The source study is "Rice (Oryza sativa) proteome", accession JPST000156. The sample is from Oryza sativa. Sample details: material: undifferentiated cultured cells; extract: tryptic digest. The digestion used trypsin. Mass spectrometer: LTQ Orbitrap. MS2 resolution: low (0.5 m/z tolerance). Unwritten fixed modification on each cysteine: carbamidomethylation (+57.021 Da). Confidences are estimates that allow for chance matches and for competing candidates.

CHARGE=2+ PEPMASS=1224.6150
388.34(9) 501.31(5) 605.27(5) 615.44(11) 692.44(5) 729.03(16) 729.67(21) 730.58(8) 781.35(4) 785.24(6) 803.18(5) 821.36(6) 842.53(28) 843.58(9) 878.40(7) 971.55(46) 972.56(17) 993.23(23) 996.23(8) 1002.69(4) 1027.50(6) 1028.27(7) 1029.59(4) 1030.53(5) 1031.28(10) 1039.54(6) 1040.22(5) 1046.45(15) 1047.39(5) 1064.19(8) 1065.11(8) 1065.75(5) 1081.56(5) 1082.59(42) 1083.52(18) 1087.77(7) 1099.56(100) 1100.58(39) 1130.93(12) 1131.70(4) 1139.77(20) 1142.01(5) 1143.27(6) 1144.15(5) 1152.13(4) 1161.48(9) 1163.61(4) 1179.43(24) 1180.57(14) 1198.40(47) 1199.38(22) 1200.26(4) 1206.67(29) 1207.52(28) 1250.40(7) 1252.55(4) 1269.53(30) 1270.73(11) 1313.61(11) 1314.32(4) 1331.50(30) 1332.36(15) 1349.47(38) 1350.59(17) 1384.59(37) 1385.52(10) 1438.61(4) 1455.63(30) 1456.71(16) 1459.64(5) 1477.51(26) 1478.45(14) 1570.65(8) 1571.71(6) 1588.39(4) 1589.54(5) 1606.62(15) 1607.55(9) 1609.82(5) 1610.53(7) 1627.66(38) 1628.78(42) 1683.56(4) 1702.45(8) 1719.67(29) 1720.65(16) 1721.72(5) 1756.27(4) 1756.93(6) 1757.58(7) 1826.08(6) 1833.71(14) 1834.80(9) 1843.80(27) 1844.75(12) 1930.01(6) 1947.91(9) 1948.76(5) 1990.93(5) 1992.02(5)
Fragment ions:
501.31,y4
605.27,b6
615.44,y5
803.18,b8-H2O
821.36,b8
842.53,y7
843.58,y7 M+1
878.40,b9
971.55,y8
972.56,y8 M+1
993.23,b10
1039.54,y19^2
1099.56,y9
1100.58,y9 M+1
1139.77,y21^2
1179.43,b12
1198.40,y10
1199.38,y10 M+1
1250.40,b13
1252.55,y11-NH3
1269.53,y11
1331.50,b14-H2O
1332.36,b14-H2O M+1
1349.47,b14
1350.59,b14 M+1
1384.59,y12
1385.52,y12 M+1
1438.61,y13-NH3
1455.63,y13
1456.71,y13 M+1
1459.64,b15-H2O
1477.51,b15
1478.45,b15 M+1
1570.65,y14
1571.71,y14 M+1
1589.54,b16-NH3
1606.62,b16
1607.55,b16 M+1
1609.82,y15-H2O
1627.66,y15
1628.78,y15 M+1
1719.67,b17
1720.65,b17 M+1
1833.71,b18
1834.80,b18 M+1
1843.80,y17
1844.75,y17 M+1
1990.93,y18
1992.02,y18 M+1
Suggested sequence: AVLSSFSEGDADAVQELNNLIQK
Confidence in the match: 0.99
Not ruled out: -
Formula: C105H170N28O39
Calculated monoisotopic mass: 2447.2180 Da
Precursor error: -1.0 ppm
Cleavages seen: 16 of 22
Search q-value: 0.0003
Residues the ladder does not order: A1-V2, L3-S4, S7-E8, L20-K23